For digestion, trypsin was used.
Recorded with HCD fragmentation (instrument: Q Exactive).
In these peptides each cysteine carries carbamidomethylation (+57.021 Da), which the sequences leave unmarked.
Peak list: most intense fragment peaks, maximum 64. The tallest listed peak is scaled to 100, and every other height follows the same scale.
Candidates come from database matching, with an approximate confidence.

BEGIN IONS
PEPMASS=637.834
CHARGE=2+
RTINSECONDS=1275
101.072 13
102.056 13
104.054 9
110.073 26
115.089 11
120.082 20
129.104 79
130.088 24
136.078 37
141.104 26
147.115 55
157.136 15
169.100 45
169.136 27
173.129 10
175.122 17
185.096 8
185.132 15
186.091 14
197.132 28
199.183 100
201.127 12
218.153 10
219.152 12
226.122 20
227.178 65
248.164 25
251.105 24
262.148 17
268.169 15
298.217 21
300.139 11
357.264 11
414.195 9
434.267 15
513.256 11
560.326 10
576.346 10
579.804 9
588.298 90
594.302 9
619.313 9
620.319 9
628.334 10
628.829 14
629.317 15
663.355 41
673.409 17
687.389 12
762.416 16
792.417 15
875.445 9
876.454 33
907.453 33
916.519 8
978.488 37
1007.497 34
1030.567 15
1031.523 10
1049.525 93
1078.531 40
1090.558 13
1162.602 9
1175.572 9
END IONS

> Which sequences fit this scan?
VPAMNVNDSVTK - high, 99%

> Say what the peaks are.
147.115 = y1 +K; 248.164 = y2 +T; 434.267 = y4 +SV; 762.416 = y7 +VND; 876.454 = y8 +N; 1007.497 = y9 +M; 1078.531 = y10 +A; 588.298 = y11 2+ +P; 197.132 = b2 +VP; 268.169 = b3 +A; 513.256 = b5 +MN; 129.104 = y1-H2O; 130.088 = y1-NH3; 169.136 = a2; 628.829 = precursor-H2O 2+; 629.317 = precursor-NH3 2+; 300.139 = int. PAM; 104.054 = imm. M